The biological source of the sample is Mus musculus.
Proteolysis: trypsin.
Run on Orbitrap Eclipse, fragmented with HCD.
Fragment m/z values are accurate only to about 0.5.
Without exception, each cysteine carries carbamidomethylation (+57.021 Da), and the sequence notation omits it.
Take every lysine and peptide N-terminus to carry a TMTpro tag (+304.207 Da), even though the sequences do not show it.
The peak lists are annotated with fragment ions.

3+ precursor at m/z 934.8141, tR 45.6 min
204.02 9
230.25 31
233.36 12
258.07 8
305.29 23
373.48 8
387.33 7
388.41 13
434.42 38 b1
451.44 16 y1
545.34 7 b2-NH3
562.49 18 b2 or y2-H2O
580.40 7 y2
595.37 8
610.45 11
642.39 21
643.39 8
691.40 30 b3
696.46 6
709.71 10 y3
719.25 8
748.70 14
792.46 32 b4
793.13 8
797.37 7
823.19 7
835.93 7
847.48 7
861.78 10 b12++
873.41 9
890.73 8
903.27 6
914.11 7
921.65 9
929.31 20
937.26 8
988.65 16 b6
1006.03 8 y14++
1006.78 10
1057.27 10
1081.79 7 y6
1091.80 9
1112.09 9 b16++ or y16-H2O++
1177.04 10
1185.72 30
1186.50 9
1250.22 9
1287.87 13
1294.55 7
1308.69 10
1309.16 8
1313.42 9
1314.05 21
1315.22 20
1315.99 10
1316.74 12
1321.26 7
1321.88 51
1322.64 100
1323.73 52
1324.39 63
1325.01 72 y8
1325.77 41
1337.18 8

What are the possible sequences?
EQETPVFTELSRENEEEK (prob. 0.99)

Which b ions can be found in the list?
b1, b3, b4, b6 and b12.

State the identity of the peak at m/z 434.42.
m/z 434.42, ion b1, the first residue (E), charge 1+.

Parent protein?
DNA/RNA-binding protein KIN17 (Kin, Q8K339), residues 185 to 202.